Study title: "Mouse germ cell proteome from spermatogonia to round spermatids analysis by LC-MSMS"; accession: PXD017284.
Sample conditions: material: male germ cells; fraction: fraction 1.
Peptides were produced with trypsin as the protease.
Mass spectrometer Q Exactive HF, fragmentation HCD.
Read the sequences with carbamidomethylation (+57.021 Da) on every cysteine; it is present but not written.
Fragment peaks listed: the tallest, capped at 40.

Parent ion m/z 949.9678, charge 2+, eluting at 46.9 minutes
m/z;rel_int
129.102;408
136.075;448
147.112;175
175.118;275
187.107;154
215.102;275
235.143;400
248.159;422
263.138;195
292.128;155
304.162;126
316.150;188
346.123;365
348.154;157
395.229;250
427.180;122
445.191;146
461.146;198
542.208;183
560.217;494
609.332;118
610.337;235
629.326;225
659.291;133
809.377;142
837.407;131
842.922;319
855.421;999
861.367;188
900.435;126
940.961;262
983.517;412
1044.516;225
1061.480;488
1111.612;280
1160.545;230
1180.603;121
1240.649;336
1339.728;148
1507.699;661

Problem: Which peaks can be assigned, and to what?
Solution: 855.421 = y7, 560.217 = b5, 248.159 = y2, 983.517 = y8, 129.102 = y1-18, 346.123 = internal DTE, 1240.649 = y10, 842.922 = y14^2, 1111.612 = y9, 215.102 = b2, 940.961 = precursor-18^2, 395.229 = y3, 629.326 = y5, 1044.516 = b9, 461.146 = internal DTED, 316.150 = b3, 542.208 = b5-18, 147.112 = y1, 187.107 = a2, 1339.728 = y11, 445.191 = b4, 659.291 = b6, 837.407 = y7-18, 900.435 = y15^2, 427.180 = b4-18

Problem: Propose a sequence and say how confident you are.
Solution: VDTEDVEKKPESFFTK 99%

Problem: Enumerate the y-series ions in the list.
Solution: y1, y2, y3, y5, y7, y8, y9, y10, y11, y14 and y15.